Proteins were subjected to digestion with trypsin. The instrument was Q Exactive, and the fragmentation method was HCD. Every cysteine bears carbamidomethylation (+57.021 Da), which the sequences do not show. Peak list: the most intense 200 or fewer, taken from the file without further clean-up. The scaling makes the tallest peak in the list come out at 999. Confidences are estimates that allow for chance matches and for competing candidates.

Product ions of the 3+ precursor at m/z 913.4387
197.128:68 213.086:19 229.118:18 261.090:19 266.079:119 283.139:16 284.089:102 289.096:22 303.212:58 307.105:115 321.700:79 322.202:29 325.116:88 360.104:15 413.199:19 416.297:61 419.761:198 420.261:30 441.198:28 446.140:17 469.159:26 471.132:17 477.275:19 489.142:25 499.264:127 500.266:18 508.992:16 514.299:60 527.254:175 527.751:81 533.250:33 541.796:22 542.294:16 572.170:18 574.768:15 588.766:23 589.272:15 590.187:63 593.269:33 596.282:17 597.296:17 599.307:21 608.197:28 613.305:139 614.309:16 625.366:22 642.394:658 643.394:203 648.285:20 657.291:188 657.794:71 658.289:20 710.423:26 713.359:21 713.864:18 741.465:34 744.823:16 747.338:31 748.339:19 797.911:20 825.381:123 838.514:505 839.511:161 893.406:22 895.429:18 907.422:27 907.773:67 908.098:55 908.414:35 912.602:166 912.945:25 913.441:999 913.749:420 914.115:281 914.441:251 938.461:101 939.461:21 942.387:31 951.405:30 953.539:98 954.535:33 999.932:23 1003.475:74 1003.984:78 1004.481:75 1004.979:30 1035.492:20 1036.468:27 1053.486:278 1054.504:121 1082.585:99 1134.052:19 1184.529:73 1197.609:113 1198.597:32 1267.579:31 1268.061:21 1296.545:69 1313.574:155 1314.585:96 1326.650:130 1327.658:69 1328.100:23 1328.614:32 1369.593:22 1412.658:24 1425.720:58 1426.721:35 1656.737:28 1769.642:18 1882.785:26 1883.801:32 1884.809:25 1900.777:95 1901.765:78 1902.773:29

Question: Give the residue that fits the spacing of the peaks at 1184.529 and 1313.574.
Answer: A gap of 129.045 fits glutamate (E), residue mass 129.043.

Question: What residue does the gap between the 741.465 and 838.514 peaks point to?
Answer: The spacing comes out at 97.049. That corresponds to proline (P), residue mass 97.053.

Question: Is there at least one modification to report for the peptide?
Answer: No, there is none to report.

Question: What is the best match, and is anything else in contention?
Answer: QRVDNPDLDMEVEDEDPVPEIRK - confident

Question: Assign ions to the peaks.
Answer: 197.128 = int PV, 213.086 = int PD, 229.118 = int DL, 261.090 = int ME, 303.212 = y2, 321.700 = y5 2+, 322.202 = y5 2+ 13C, 360.104 = int DED, 413.199 = b7 2+, 416.297 = y3, 419.761 = y7 2+, 420.261 = y7 2+ 13C, 441.198 = int PDLD, 477.275 = y8 2+, 489.142 = int EDED, 499.264 = b4, 500.266 = b4 13C, 527.254 = b9 2+, 527.751 = b9 2+ 13C, 541.796 = y9 2+, 542.294 = y9 2+ 13C, 596.282 = b5-NH3, 599.307 = y10 2+, 613.305 = b5, 614.309 = b5 13C, 625.366 = y5-NH3, 642.394 = y5, 643.394 = y5 13C, 648.285 = b11-H2O 2+, 657.291 = b11 2+, 657.794 = b11 2+ 13C, 658.289 = b11 2+ 13C2, 713.359 = y12 2+, 713.864 = y12 2+ 13C, 741.465 = y6, 825.381 = b7, 838.514 = y7, 839.511 = y7 13C, 907.422 = p-H2O 3+, 907.773 = p-NH3 3+, 938.461 = b8, 939.461 = b8 13C, 942.387 = b16-NH3 2+, 953.539 = y8, 954.535 = y8 13C, 1035.492 = b9-H2O, 1036.468 = b9-NH3, 1053.486 = b9, 1054.504 = y18-H2O 2+, 1082.585 = y9, 1184.529 = b10, 1197.609 = y10, 1296.545 = b11-NH3, 1313.574 = b11, 1314.585 = b11 13C, 1326.650 = y11, 1327.658 = y11 13C, 1412.658 = b12, 1425.720 = y12, 1426.721 = y12 13C, 1656.737 = b14, 1882.785 = b16-H2O, 1883.801 = b16-H2O 13C, 1884.809 = b16-H2O 13C2, 1900.777 = b16, 1901.765 = b16 13C, 1902.773 = b16 13C2